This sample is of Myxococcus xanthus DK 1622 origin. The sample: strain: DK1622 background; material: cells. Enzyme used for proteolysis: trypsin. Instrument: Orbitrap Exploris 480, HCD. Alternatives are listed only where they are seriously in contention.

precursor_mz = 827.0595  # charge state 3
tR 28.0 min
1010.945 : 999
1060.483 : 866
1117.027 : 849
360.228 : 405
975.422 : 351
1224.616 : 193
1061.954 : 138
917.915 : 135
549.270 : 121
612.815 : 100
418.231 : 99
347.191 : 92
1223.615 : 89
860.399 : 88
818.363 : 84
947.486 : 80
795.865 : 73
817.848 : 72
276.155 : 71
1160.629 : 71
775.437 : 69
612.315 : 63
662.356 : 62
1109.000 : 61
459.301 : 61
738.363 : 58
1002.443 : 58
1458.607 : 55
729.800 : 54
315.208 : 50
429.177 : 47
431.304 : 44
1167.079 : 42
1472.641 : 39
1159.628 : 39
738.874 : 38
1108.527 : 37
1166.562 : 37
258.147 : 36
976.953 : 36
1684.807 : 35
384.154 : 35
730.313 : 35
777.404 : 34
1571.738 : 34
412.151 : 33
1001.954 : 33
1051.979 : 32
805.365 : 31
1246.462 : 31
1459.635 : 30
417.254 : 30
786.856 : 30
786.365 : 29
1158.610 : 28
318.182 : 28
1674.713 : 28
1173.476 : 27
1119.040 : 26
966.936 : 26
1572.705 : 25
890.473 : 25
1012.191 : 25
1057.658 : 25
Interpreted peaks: y2 = 276.155, y3 = 347.191, y4 = 418.231, y5 = 549.270, y6 = 662.356, y7 = 775.437, y8 = 890.473, y9 = 947.486, y13^2 = 738.363, y14^2 = 795.865, y15^2 = 860.399, y16^2 = 917.915, y17^2 = 975.422, y18^2 = 1010.945, y19^2 = 1060.483, y20^2 = 1117.027, y21^2 = 1166.562, b3 = 360.228, b4 = 459.301, y2-H2O = 258.147, y18-H2O^2 = 1001.954, y18-NH3^2 = 1002.443, y19-NH3^2 = 1051.979, y20-NH3^2 = 1108.527, b14-NH3 = 1572.705, b14-H2O^2 = 786.365, b14-NH3^2 = 786.856, a4 = 431.304
Assignment: FVIVADDEDRENEGDLIMAAEK (confidence 0.99)
Modified residues: none | Monoisotopic mass: 2478.1584 Da | Precursor mass error: -0.7 ppm | Protein match: 3,4-dihydroxy-2-butanone 4-phosphate synthase (ribBA, Q1D6W6) | Residues: 22-43 | Species: Myxococcus xanthus | Stretches of unproven order: R10-E13, E21-K22